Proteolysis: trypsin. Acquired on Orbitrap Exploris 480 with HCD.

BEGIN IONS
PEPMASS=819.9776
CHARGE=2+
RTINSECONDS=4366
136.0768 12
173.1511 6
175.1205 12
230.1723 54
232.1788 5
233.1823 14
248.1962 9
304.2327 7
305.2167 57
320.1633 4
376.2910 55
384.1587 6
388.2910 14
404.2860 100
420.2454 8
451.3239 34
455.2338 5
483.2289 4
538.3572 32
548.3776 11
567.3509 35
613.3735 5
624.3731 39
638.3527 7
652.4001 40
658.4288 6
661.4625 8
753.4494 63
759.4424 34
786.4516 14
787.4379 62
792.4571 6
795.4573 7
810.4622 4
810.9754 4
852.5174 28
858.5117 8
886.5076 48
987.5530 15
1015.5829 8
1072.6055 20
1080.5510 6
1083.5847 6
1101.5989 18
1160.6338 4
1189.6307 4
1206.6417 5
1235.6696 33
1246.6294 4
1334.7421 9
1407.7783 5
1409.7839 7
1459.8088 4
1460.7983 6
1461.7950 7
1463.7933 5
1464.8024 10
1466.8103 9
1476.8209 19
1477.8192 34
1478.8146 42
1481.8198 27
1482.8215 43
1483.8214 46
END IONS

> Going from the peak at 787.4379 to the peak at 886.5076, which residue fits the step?
A difference of 99.0697 is observed; it matches valine (V), residue mass 99.0684.

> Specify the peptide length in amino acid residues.
Its length is 9 residues.

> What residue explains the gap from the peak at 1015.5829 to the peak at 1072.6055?
The residue matching the gap of 57.0226 is glycine (G), residue mass 57.0215.

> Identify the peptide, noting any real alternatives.
(tmtpro)-VYGYVTNSK(tmtpro)
Confidence: almost certain

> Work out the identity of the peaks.
451.32  y1
538.36  y2
652.40  y3
753.45  y4
852.52  y5
1015.58  y6
1072.61  y7
1235.67  y8
404.29  b1
567.35  b2
624.37  b3
787.44  b4
886.51  b5
987.55  b6
1101.60  b7
1083.58  b7-H2O
376.29  a1
759.44  a4
858.51  a5
810.98  prec-H2O 2+
320.16  internal GYV
384.16  internal YGY
483.23  internal YGYV
136.08  imm. Y
305.22  cleaved tag

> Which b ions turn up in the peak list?
b1, b2, b3, b4, b5, b6 and b7.

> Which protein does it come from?
Trafficking protein particle complex subunit 2-like protein (Trappc2l, Q9JME7), residues 69 to 77.

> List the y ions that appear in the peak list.
y1, y2, y3, y4, y5, y6, y7 and y8.